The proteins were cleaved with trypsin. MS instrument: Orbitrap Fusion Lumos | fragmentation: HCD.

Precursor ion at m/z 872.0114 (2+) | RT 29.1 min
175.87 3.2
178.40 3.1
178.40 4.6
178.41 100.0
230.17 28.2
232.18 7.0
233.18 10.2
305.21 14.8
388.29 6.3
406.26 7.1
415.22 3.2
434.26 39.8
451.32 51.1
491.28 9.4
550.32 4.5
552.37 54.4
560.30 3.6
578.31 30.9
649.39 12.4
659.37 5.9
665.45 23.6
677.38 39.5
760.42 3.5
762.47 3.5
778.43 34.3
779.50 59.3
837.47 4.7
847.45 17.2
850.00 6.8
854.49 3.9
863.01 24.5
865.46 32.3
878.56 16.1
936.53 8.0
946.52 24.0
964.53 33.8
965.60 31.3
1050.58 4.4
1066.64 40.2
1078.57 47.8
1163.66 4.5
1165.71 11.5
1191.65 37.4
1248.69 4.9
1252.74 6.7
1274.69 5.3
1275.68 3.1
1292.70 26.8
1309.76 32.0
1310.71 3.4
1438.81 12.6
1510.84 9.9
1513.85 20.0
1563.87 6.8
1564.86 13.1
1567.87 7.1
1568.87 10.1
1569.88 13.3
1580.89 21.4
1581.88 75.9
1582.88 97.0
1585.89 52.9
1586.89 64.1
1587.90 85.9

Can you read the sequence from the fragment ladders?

The precursor m/z of 872.0114 at charge 2+ translates to a neutral mass of 1742.008 Da.

y series (read from the C-terminus; start 19.018, water plus a proton):
y1 451.32: +432.30 = K(+304.21)
y2 552.37: +101.05 = T
y3 665.45: +113.08 = L/I
y4 779.50: +114.05 = N
y5 878.56: +99.06 = V
y6 965.60: +87.04 = S
y7 1066.64: +101.04 = T
y8 1165.71: +99.07 = V
y9 1252.74: +87.03 = S
y10 1309.76: +57.02 = G
How far from the last y ion to MH+? 433.26 = E with the terminal +304.21

b ions read from the N-terminal end; the starting point is a proton (1.007):
b1 434.26: +433.25 = E with the terminal +304.21
b2 491.28: +57.02 = G
b3 578.31: +87.03 = S
b4 677.38: +99.07 = V
b5 778.43: +101.05 = T
b6 865.46: +87.03 = S
b7 964.53: +99.07 = V
b8 1078.57: +114.04 = N
b9 1191.65: +113.08 = L/I
b10 1292.70: +101.05 = T
From the final b ion to the whole peptide (MH+ minus water): 432.30 = K(+304.21)

The peptide (tmtpro)-EGSVTSVNLTK(tmtpro) is the match, with a theoretical mass of 1742.007 Da. The masses do not tell L from I, so that choice is not read from the ladders.

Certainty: firm
Interpreted peaks: y1+ = 451.32 | y2+ = 552.37 | y3+ = 665.45 | y4+ = 779.50 | y5+ = 878.56 | y6+ = 965.60 | y7+ = 1066.64 | y8+ = 1165.71 | y9+ = 1252.74 | y10+ = 1309.76 | b1+ = 434.26 | b2+ = 491.28 | b3+ = 578.31 | b4+ = 677.38 | b5+ = 778.43 | b6+ = 865.46 | b7+ = 964.53 | b8+ = 1078.57 | b9+ = 1191.65 | b10+ = 1292.70 | y4-NH3+ = 762.47 | b3-H2O+ = 560.30 | b4-H2O+ = 659.37 | b5-H2O+ = 760.42 | b6-H2O+ = 847.45 | b7-H2O+ = 946.52 | b10-H2O+ = 1274.69 | b10-NH3+ = 1275.68 | a1+ = 406.26 | a3+ = 550.32 | a4+ = 649.39 | a6+ = 837.47 | a7+ = 936.53 | a8+ = 1050.58 | a9+ = 1163.66 | precursor-H2O++ = 863.01 | cleaved tag = 305.21